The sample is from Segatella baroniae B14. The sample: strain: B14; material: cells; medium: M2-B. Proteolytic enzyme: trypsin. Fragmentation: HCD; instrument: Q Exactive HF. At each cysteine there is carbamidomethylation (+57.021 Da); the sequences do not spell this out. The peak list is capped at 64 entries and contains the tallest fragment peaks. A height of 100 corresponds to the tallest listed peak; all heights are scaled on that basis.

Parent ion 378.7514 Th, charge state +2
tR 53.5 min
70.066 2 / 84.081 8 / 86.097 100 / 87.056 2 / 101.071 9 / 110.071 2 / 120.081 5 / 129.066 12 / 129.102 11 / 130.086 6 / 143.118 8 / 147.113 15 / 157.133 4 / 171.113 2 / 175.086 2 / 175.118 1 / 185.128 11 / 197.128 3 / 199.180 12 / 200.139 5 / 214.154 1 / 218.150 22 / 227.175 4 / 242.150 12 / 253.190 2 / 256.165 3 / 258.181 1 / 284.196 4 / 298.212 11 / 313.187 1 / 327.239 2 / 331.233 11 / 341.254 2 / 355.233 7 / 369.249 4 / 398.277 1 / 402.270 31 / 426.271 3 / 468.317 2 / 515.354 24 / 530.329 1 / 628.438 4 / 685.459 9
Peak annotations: [(86.097, "Imm-L/I"), (402.270, "y4"), (515.354, "y5"), (218.150, "y2"), (147.113, "y1"), (199.180, "internal LI-CO"), (129.066, "b2"), (242.150, "b3"), (331.233, "y3"), (129.102, "y1-H2O"), (185.128, "internal IA"), (298.212, "internal LIA"), (685.459, "y7"), (101.071, "a2"), (84.081, "Imm-K-NH3"), (143.118, "internal GL-CO"), (355.233, "b4"), (130.086, "y1-NH3"), (200.139, "y2-H2O"), (227.175, "internal LI"), (284.196, "internal GLI"), (157.133, "internal IA-CO"), (628.438, "y6"), (369.249, "internal IALA"), (256.165, "internal ALA"), (426.271, "b5"), (171.113, "internal GL"), (327.239, "a4"), (258.181, "y5 2+"), (398.277, "a5"), (214.154, "a3")]
Interpretation: AGLIALAK (99%)
Mods: none; Calculated mass: 755.4905 Da; Error: -3.0 ppm; Matched intensity: 94%; Bond coverage: 7 of 7; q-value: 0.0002; Source protein: 3-oxoacyl-[acyl-carrier-protein] reductase (fabG, D8DT78); Position in protein: 163-170; Order taken from the database: none